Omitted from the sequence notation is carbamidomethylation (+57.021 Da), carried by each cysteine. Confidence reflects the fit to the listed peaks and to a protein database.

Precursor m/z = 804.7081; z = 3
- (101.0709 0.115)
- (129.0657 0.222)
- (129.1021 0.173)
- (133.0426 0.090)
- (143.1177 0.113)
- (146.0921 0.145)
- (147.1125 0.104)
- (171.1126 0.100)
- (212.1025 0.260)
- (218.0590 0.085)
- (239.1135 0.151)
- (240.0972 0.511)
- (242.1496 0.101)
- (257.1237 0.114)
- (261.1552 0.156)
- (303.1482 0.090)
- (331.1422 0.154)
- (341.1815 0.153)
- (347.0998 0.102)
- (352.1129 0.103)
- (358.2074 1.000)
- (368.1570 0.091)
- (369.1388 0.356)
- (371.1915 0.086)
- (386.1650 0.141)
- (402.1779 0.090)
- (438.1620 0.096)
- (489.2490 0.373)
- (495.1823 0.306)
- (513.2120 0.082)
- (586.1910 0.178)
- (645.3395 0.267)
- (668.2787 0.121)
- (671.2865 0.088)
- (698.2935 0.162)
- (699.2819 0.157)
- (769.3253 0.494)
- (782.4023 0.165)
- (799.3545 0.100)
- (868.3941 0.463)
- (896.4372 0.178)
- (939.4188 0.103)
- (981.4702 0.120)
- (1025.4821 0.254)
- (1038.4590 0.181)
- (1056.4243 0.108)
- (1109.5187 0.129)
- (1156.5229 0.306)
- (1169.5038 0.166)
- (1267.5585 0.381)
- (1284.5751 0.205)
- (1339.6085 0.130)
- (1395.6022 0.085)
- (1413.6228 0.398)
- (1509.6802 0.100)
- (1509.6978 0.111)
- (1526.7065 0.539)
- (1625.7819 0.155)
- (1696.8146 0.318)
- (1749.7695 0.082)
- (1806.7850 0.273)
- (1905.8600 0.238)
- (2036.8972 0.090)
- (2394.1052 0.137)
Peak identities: 101.07 = a1 | 129.10 = y1-H2O | 133.04 = C(cam) immonium | 143.12 = internal GI-CO | 147.11 = y1 | 171.11 = internal GI | 212.10 = internal PN | 218.06 = internal CG | 239.11 = b2-H2O | 240.10 = b2-NH3 | 242.15 = internal GIA | 257.12 = b2 | 261.16 = y2 | 331.14 = internal CGI | 341.18 = y3-NH3 | 347.10 = internal ECG | 358.21 = y3 | 368.16 = b3-H2O | 369.14 = b3-NH3 | 371.19 = internal LEQ | 386.17 = b3 | 402.18 = internal CGIA | 489.25 = y4 | 586.19 = b5-NH3 | 645.34 = y6 | 698.29 = b6-H2O | 699.28 = b6-NH3 | 769.33 = b7-H2O | 782.40 = y7 | 868.39 = b8-H2O | 896.44 = y8 | 981.47 = b9-H2O | 1025.48 = y9 | 1156.52 = y10 | 1267.56 = y11-NH3 | 1284.58 = y11 | 1395.60 = y12-H2O | 1413.62 = y12 | 1509.68 = y13-NH3 | 1526.71 = y13 | 1625.78 = y14 | 1696.81 = y15 | 1749.77 = b15-H2O | 1806.79 = b16-H2O | 1905.86 = b17-H2O | 2036.90 = b18-H2O
Peptide call: QQECGIAVLEQMENHGVMPNK
Reliability: 99%
Monoisotopic mass: 2411.1032 Da
Intensity explained: 81%
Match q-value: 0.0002
Order not fixed by the main ion series: C4-I6, G16-V17

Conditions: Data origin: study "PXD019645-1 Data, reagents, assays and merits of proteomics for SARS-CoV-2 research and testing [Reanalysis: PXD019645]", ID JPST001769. The proteins had been digested by trypsin. Instrument = Orbitrap Fusion Lumos.